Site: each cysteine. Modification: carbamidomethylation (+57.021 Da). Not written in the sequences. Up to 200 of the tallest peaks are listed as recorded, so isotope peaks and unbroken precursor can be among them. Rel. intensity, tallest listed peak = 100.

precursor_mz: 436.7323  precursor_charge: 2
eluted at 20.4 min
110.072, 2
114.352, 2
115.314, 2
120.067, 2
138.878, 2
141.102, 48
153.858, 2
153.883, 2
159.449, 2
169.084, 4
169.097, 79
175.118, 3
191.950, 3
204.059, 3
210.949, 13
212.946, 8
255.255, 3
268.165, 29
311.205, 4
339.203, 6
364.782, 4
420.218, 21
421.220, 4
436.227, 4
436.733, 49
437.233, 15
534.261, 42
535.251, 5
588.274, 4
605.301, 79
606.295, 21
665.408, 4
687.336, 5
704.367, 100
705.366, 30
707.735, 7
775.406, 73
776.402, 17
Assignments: y1 = 175.12; y4 = 420.22; y5 = 534.26; y6 = 605.30; y7 = 704.37; y8 = 775.41; b2 = 169.10; b3 = 268.17; b4 = 339.20; y6-NH3 = 588.27; y7-NH3 = 687.34; a2 = 141.10; a4 = 311.21; precursor(2+) = 436.73; y4 13C = 421.22; precursor(2+) 13C = 437.23; y7 13C = 705.37
First choice: PAVANGTSR
How sure: high
Mods: none
Monoisotopic mass: 871.4512 Da
Backbone bonds with an ion: 6 of 8
Precursor neutral mass: 871.450 Da

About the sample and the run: The biological material was derived from Homo sapiens. Protein cleavage by trypsin. Method used for fragmentation: HCD.